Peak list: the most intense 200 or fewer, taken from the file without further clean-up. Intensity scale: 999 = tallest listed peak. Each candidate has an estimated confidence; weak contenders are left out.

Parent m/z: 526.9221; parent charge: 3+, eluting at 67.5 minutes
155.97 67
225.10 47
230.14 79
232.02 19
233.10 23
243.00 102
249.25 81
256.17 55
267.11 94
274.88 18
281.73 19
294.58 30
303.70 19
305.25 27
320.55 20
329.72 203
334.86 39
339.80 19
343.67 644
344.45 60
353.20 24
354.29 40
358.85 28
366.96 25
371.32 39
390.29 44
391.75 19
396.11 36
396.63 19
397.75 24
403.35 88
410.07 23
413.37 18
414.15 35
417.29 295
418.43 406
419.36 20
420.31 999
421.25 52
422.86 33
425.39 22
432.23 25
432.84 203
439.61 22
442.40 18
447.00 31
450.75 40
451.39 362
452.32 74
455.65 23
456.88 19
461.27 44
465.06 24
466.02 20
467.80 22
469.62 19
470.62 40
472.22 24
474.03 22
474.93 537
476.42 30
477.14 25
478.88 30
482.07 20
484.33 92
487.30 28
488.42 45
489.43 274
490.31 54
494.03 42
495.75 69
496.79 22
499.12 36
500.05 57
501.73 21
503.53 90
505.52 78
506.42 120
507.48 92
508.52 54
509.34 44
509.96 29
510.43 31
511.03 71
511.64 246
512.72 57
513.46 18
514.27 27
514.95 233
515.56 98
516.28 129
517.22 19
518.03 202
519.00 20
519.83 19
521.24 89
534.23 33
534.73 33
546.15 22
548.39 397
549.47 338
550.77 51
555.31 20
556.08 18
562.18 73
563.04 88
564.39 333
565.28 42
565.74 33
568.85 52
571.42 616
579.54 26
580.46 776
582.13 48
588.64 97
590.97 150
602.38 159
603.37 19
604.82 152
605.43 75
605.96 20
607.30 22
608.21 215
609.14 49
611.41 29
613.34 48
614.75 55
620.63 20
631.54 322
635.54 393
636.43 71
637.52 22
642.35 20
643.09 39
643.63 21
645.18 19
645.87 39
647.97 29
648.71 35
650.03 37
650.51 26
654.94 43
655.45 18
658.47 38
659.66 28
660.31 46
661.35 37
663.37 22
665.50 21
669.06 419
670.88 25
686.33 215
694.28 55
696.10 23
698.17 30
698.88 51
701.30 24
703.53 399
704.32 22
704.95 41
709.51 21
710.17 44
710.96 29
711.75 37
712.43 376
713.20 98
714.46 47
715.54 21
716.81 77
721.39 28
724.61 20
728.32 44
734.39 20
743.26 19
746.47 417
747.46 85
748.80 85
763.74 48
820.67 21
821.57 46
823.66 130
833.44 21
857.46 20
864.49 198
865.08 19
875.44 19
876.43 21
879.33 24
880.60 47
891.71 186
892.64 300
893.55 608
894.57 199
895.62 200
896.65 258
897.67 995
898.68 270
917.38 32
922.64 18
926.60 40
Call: (+304.21)-DEHFDFIQSH
Confidence in the match: very high, 99%
Modified residues: a TMTpro tag on the N-terminus
Molecular formula: C65[13C]7H100N16[15N]2O22
Calculated monoisotopic mass: 1577.7435 Da
Bonds covered: 8 of 9
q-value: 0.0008
Protein match: Cytoplasmic dynein 1 light intermediate chain 1 (Dync1li1, Q8R1Q8)
Residues: 261-270
Taxon: Mus musculus
Measured neutral mass: 1577.744 Da
Interpreted peaks:
mz,ion
420.31,b1
580.46,y9²⁺
893.55,y7
474.93,b5²⁺
669.06,b8²⁺
746.47,y6
703.53,b9-H2O²⁺
548.39,b6²⁺
712.43,b9²⁺
631.54,y5
417.29,b4²⁺
686.33,b3
894.57,y7 isotope
604.82,b7²⁺
484.33,y4
521.24,precursor-H2O³⁺
747.46,y6 isotope
421.25,b1 isotope
371.32,y3

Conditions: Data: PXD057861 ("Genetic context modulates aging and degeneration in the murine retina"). The biological material was derived from Mus musculus. The sample: material: retina; mixed conditions: nine mouse strains at 4, 12 and 18 months, both sexes, plus pooled carrier channel. Digestion was done with trypsin. The spectra come from Orbitrap Eclipse, and fragmentation was by CID. Low-resolution MS/MS; allow 0.5 m/z on fragment masses.